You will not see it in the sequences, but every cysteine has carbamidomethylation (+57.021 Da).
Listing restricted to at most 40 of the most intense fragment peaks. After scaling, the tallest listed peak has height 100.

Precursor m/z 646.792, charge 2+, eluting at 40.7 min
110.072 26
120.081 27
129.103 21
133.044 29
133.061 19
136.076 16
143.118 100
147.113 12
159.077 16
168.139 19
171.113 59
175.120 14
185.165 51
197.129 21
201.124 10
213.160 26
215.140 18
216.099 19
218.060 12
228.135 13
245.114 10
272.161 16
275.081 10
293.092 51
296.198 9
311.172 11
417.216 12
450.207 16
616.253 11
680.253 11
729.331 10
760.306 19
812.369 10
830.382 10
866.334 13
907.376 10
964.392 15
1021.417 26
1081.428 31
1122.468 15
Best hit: GLTGGFGSHSVCGG
Assignment confidence: firm
Runners-up: n/a
Modifications: only the fixed ones
Formula: C53H81N17O19S
Intensity explained: 63%
Cleavages seen: 8 of 13
Peptide ends: one end was not made by the enzyme
Marked peaks:
y2 133.061
y3 293.092
y6 616.253
y8 760.306
y9 907.376
y10 964.392
y11 1021.417
y12 1122.468
b2 171.113
b3 272.161
y3-H2O 275.081
b4-H2O 311.172
a2 143.118
internal-TG 159.077
internal-LT-H2O 197.129
internal-LT 215.140
internal-TGG 216.099
internal-CG 218.060
immonium H 110.072
immonium F 120.081
immonium C(cam) 133.044

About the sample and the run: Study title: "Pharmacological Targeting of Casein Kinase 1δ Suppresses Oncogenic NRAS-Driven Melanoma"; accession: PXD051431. The sample originates from Homo sapiens. Sample conditions: strain: SK-MEL-103; material: cells; treatment: bait: FLAG-S-NRAS Q61R; extract: tandem affinity purification (anti-FLAG then S-protein). Protease used: trypsin. Setup: Q Exactive, HCD.